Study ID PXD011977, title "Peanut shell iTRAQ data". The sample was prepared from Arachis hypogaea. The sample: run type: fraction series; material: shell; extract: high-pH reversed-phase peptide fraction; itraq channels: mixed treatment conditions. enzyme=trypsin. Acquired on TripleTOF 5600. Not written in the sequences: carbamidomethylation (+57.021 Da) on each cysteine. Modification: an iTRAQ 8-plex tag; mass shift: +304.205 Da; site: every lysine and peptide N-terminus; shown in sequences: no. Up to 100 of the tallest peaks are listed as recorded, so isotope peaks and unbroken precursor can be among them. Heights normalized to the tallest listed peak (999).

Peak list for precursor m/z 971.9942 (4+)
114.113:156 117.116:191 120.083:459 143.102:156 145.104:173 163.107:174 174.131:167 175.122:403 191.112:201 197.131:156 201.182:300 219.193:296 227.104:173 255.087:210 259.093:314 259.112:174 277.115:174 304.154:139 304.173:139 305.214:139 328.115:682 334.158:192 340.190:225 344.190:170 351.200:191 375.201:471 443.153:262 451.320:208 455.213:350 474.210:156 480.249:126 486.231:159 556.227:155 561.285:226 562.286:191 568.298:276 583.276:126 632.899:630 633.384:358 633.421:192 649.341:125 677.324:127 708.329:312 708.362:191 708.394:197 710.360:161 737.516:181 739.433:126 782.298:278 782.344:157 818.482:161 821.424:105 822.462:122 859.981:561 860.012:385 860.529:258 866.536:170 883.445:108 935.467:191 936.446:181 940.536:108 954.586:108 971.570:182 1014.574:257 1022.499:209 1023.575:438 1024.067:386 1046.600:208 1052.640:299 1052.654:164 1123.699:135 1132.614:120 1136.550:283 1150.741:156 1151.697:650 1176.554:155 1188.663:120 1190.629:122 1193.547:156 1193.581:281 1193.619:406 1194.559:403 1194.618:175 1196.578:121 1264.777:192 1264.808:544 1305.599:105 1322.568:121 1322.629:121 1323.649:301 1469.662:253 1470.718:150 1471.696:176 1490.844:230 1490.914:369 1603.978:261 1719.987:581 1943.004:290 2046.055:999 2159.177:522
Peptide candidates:
1. KEWVLPEIDPDDIVSAFEGNSNLFWAER | 99%
Modifications: only the fixed ones | Chemical formula: C164[13C]14H266N42[15N]2O53 | Theoretical neutral mass: 3883.9882 Da | Matched intensity: 45% | Cleavages seen: 22 of 27 | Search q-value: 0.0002 | Measured neutral mass: 3883.948 Da | Residues the ladder does not order: P6-E7, P10-D12, V14-A16
Interpreted peaks: 114.113 -> tag reporter; 117.116 -> tag reporter; 175.122 -> y1; 304.154 -> y2; 305.214 -> whole tag; 328.115 -> int(DPD); 340.190 -> int(LPE); 375.201 -> y3; 455.213 -> int(PEID); 561.285 -> y4; 632.899 -> b5++; 708.362 -> y5; 737.516 -> b1; 821.424 -> y6; 860.012 -> b9++; 866.536 -> b2; 935.467 -> y7; 1014.574 -> b12-H2O++; 1022.499 -> y8; 1023.575 -> b12++; 1024.067 -> b12++ isotope; 1052.640 -> b3; 1123.699 -> a4; 1136.550 -> y9; 1151.697 -> b4; 1176.554 -> y10-NH3; 1193.581 -> y10; 1264.777 -> b5; 1305.599 -> y11-NH3; 1322.629 -> y11; 1469.662 -> y12; 1490.914 -> b7; 1603.978 -> b8; 1943.004 -> precursor++; 2046.055 -> b12; 2159.177 -> b13